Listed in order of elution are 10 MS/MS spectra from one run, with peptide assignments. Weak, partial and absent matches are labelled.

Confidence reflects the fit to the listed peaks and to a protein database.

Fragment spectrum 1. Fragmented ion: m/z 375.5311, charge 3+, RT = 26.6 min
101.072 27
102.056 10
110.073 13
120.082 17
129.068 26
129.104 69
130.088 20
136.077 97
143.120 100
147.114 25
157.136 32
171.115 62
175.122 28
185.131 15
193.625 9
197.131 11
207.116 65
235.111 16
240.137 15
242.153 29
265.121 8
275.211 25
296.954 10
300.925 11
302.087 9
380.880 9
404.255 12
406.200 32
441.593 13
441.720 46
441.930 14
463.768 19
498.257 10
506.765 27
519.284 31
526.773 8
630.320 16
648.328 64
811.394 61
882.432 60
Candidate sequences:
1. AGLAYEDEKK selected as M+1 (99%)
Peak assignments: 147.114 = y1, 275.211 = y2, 404.255 = y3, 519.284 = y4, 648.328 = y5, 811.394 = y6, 406.200 = y6++, 882.432 = y7, 441.720 = y7++, 498.257 = y8++, 526.773 = y9++, 129.068 = b2, 242.153 = b3, 129.104 = y1-H2O, 130.088 = y1-NH3, 193.625 = y3-H2O++, 630.320 = y5-H2O, 101.072 = a2, 143.120 = int GL-CO, 157.136 = int LA-CO, 171.115 = int GL, 185.131 = int LA, 207.116 = int AY-CO, 235.111 = int AY, 102.056 = imm. E, 136.077 = imm. Y

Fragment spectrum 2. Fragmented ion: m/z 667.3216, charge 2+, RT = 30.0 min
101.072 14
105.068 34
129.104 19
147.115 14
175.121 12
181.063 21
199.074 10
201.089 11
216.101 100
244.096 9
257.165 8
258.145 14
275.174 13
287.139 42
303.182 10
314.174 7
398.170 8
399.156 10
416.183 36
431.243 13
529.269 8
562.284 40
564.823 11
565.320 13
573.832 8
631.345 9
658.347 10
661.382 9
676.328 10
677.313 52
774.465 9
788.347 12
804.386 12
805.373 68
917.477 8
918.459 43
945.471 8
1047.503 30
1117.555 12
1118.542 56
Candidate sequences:
1. SQAEIQN[+0.9840]MQQR (98%)
Peak assignments: 175.121 = y1, 303.182 = y2, 431.243 = y3, 562.284 = y4, 677.313 = y5, 805.373 = y6, 918.459 = y7, 1047.503 = y8, 1118.542 = y9, 216.101 = b2, 287.139 = b3, 416.183 = b4, 529.269 = b5, 788.347 = y6-NH3, 199.074 = b2-NH3, 398.170 = b4-H2O, 399.156 = b4-NH3, 201.089 = int AE, 244.096 = int QN[+0.9840], 314.174 = int AEI, 101.072 = imm. Q

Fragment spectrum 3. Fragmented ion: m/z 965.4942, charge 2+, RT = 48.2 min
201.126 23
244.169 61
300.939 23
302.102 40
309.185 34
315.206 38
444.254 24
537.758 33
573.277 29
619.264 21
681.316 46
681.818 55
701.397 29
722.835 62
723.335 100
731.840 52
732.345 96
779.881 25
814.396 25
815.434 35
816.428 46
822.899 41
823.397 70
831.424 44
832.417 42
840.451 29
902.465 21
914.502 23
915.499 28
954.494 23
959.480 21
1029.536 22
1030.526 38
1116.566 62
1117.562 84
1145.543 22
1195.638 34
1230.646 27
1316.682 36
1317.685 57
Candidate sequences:
1. ADDIGYVLQNPNHMITK selected as M+1 (50%)
2. other (50%)
Peak assignments: 840.451 = y7, 954.494 = y8, 1195.638 = y10, 302.102 = b3, 823.397 = y7-NH3

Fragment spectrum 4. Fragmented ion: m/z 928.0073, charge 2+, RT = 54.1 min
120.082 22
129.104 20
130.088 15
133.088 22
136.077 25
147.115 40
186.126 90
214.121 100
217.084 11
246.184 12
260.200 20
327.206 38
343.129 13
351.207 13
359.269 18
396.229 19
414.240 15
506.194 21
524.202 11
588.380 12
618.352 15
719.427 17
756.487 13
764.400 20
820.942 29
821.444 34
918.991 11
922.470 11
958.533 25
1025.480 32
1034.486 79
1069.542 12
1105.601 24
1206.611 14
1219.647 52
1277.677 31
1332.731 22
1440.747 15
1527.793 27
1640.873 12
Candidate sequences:
1. NVLSYSDDKIMSQLIK selected as M+1 (90%)
Peak assignments: 147.115 = y1, 260.200 = y2, 588.380 = y5, 719.427 = y6, 1440.747 = y12, 1527.793 = y13, 764.400 = y13++, 1640.873 = y14, 820.942 = y14++, 214.121 = b2, 327.206 = b3, 414.240 = b4, 129.104 = y1-H2O, 130.088 = y1-NH3, 396.229 = b4-H2O, 186.126 = a2, 918.991 = parent-NH3++, 136.077 = imm. Y, 821.444 = y14++ 13C

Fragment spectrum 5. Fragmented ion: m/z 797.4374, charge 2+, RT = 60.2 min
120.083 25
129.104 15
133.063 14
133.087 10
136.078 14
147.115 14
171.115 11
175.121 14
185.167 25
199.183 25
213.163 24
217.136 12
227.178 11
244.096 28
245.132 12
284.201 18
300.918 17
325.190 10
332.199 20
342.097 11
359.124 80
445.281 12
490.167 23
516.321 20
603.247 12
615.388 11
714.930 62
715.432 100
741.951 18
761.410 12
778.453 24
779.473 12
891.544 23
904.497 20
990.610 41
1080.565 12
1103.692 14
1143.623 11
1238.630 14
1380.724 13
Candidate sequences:
1. DQDMIVIYVAIGQK selected as M+1 (99%)
Peak assignments: 147.115 = y1, 332.199 = y3, 445.281 = y4, 516.321 = y5, 615.388 = y6, 778.453 = y7, 891.544 = y8, 990.610 = y9, 1103.692 = y10, 244.096 = b2, 359.124 = b3, 490.167 = b4, 603.247 = b5, 129.104 = y1-H2O, 342.097 = b3-NH3, 171.115 = int VA, 185.167 = int IV-CO, 213.163 = int IV, 284.201 = int VAI, 136.078 = imm. Y

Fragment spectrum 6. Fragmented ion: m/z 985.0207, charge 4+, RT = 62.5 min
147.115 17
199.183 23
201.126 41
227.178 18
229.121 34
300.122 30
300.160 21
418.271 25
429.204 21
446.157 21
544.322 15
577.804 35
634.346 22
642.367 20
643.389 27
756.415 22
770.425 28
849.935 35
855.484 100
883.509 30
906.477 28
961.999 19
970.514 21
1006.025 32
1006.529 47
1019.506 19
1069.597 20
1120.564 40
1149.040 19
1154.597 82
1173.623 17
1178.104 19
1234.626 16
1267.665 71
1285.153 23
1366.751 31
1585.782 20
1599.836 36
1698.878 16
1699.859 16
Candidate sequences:
1. ILASAHYVPSDIVTNDDLAQIIDTNDAWIQSHTGIK selected as M+2 (99%)
Peak assignments: 147.115 = y1, 418.271 = y4, 642.367 = y6, 770.425 = y7, 883.509 = y8, 1069.597 = y9, 1585.782 = y14, 1698.878 = y15, 849.935 = y15++, 906.477 = y16++, 970.514 = y17++, 1006.025 = y18++, 1234.626 = y22++, 1285.153 = y23++, 227.178 = b2, 756.415 = b7, 855.484 = b8, 1154.597 = b11, 577.804 = b11++, 634.346 = b12++, 1366.751 = b13, 201.126 = y4-NH3++, 961.999 = y17-NH3++, 199.183 = a2, 229.121 = int DI, 300.122 = int PSD, 300.160 = int DLA, 446.157 = int TNDD, 1006.529 = y18++ 13C

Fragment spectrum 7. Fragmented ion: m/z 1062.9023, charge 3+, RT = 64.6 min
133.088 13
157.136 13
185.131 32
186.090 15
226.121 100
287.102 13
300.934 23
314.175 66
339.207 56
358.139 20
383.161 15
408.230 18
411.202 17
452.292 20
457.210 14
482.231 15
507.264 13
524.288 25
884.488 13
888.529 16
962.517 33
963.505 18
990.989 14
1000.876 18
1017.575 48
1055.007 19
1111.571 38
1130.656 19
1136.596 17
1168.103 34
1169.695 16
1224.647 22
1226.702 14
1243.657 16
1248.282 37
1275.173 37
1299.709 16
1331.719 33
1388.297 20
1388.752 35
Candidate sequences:
1. ANPQILTLLLQVM[+15.9949]DDGRLTDGQGNVVNFK selected as M+1 (90%)
Peak assignments: 408.230 = y3, 962.517 = y9, 990.989 = y18++, 1111.571 = y20++, 1168.103 = y21++, 1224.647 = y22++, 1275.173 = y23++, 1331.719 = y24++, 1000.876 = y27+++, 186.090 = b2, 411.202 = b4, 524.288 = b5, 1299.709 = y24-CH4SO++, 507.264 = b5-NH3, 339.207 = int PQI, 358.139 = int DGQG, 452.292 = int PQIL

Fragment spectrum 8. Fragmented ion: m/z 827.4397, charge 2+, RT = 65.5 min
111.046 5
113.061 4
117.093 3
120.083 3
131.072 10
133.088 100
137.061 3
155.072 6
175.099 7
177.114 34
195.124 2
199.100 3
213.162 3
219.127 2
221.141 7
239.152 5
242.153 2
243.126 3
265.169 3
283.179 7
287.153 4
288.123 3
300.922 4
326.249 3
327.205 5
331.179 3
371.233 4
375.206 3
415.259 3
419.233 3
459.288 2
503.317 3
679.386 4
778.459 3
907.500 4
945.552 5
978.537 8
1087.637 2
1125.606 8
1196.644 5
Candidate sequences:
1. AGISEAFAEVANYLAK (90%)
Peak assignments: 679.386 = y6, 778.459 = y7, 907.500 = y8, 978.537 = y9, 1125.606 = y10, 1196.644 = y11, 242.153 = b3, 120.083 = imm. F

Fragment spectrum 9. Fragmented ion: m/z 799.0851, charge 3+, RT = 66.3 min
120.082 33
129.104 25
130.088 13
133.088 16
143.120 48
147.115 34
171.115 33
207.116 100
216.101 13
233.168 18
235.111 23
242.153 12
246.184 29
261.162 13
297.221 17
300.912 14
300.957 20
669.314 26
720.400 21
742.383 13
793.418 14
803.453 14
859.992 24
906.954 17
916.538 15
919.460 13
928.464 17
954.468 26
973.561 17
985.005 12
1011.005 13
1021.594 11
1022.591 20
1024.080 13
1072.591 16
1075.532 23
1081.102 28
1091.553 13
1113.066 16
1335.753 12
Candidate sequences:
1. AVANAIVEFTPADVESALALEVK and a calcium ion in place of two protons (+37.947 Da), position not fixed by the fragments (40%)
2. other (60%)
Peak assignments: 147.115 = y1, 246.184 = y2, 928.464 = y17++, 985.005 = y18++, 1113.066 = y21++, 742.383 = y21+++, 171.115 = b2, 242.153 = b3, 129.104 = y1-H2O, 130.088 = y1-NH3, 919.460 = y17-H2O++, 143.120 = a2, 120.082 = imm. F

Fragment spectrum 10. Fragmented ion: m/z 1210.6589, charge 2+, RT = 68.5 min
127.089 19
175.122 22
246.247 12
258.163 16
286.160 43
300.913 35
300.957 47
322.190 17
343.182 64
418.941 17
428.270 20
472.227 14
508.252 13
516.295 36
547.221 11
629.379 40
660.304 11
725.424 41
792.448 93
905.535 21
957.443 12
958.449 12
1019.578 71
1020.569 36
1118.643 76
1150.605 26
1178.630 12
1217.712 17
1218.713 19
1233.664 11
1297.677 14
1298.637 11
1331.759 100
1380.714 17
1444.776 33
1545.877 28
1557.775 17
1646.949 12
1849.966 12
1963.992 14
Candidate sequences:
1. VWGIDSDTTINVVNIYLNNLR selected as M+1 (99%)
Peak assignments: 175.122 = y1, 516.295 = y4, 629.379 = y5, 792.448 = y6, 905.535 = y7, 1019.578 = y8, 1118.643 = y9, 1217.712 = y10, 1331.759 = y11, 1545.877 = y13, 1646.949 = y14, 286.160 = b2, 343.182 = b3, 957.443 = b9-H2O, 258.163 = a2, 472.227 = int WGID, 958.449 = b9-H2O 13C, 1218.713 = y10 13C

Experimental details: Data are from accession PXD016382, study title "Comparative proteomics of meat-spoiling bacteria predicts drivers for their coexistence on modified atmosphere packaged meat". Experimental condition: material: bacterial cells; medium: meat simulation medium; time: exponential growth phase. The protease used was trypsin. Mass spectrometer: Q Exactive HF-X. Fragmentation method: HCD.